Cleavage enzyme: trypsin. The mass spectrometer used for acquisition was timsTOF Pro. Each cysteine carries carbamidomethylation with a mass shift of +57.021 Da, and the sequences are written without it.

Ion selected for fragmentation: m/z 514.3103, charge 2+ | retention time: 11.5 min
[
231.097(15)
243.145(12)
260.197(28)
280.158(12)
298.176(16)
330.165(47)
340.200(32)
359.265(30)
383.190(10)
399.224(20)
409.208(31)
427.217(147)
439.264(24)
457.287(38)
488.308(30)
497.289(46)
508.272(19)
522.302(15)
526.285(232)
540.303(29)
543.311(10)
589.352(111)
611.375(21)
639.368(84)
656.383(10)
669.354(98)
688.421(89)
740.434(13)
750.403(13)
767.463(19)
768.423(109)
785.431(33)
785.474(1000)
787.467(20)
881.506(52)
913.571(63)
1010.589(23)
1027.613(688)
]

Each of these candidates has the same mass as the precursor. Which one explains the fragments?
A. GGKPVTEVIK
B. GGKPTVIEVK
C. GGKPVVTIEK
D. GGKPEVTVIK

The answer is GGKPVTEVIK, option A. Tally of matched b and y ions: 14 for A, 8 for B, 9 for C and 11 for D.

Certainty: near certain
Assigned peaks: 260.197: y2 | 359.265: y3 | 488.308: y4 | 589.352: y5 | 688.421: y6 | 785.474: y7 | 913.571: y8 | 457.287: y8 2+ | 243.145: b3 | 340.200: b4 | 439.264: b5 | 669.354: b7 | 768.423: b8 | 881.506: b9 | 767.463: y7-H2O | 522.302: b6-H2O | 750.403: b8-H2O | 1027.613: precursor | 231.097: int(TE) | 298.176: int(PVT) | 330.165: int(VTE) | 427.217: int(PVTE) | 526.285: int(PVTEV) | 639.368: int(PVTEVI)